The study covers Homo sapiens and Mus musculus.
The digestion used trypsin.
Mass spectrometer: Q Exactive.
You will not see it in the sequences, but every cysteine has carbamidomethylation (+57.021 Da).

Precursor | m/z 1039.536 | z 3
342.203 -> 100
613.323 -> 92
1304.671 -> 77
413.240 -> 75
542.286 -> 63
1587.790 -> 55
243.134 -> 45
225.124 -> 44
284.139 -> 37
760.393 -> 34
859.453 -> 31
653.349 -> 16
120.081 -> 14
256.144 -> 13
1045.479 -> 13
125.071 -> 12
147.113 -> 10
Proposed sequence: (ac)-SLVAEAFVSQIAAAEPWPENATLYQQLK [0.90]
Calculated mass: 3115.5866 Da | Matched intensity: 94% | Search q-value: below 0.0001 | Taxon: Homo sapiens | Observed mass: 3115.586 Da
Peak identities:
342.203 -> 100 [b3]
613.323 -> 92 [b6]
1304.671 -> 77 [y11]
413.240 -> 75 [b4]
542.286 -> 63 [b5]
1587.790 -> 55 [y13]
243.134 -> 45 [b2]
225.124 -> 44 [b2-H2O]
284.139 -> 37 [PW internal]
760.393 -> 34 [b7]
859.453 -> 31 [b8]
653.349 -> 16 [?]
120.081 -> 14 [immonium F]
256.144 -> 13 [PW-CO internal]
1045.479 -> 13 [?]
125.071 -> 12 [?]
147.113 -> 10 [y1]